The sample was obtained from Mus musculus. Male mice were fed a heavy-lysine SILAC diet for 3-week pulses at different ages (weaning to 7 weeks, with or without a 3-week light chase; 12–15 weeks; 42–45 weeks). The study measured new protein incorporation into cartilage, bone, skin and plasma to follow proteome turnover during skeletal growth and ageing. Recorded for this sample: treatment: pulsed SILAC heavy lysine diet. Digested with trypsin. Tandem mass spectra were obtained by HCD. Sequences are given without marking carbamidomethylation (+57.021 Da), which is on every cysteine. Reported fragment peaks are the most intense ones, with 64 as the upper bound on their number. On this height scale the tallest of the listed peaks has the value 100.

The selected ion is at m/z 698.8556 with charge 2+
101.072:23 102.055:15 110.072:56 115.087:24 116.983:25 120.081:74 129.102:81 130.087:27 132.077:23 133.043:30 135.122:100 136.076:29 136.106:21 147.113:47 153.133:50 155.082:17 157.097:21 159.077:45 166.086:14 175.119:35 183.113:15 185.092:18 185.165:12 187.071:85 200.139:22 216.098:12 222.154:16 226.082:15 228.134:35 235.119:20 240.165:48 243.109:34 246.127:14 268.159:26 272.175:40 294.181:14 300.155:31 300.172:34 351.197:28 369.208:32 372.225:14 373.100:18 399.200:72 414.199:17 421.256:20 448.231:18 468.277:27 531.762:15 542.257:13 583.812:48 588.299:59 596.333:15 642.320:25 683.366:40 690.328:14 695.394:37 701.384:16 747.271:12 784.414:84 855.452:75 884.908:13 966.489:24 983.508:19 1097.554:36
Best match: DALNQATSQVESK[+6.0201]
Probability: 0.99
PTMs: a heavy SILAC label on K13
Mass error: +2.1 ppm
Share of listed intensity explained: 41%
Cleavages seen: 11 of 12
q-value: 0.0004
Protein: Ribosome-binding protein 1 (Rrbp1, Q99PL5)
Position in protein: 1010-1022
Neutral mass: 1395.697 Da
Order not shown by the fragments: D1-A2
Peaks accounted for: {"Imm-Q": 101.07, "Imm-E": 102.06, "y1-H2O": 135.12, "y1-NH3": 136.11, "y1": 153.13, "a2": 159.08, "b2": 187.07, "y2-H2O": 222.15, "y2": 240.17, "b3": 300.16, "y3-H2O": 351.20, "y3": 369.21, "b4": 414.20, "y4": 468.28, "b5": 542.26, "y5": 596.33, "y6": 683.37, "y7": 784.41, "y8": 855.45, "y9-NH3": 966.49, "y9": 983.51, "y10": 1097.55}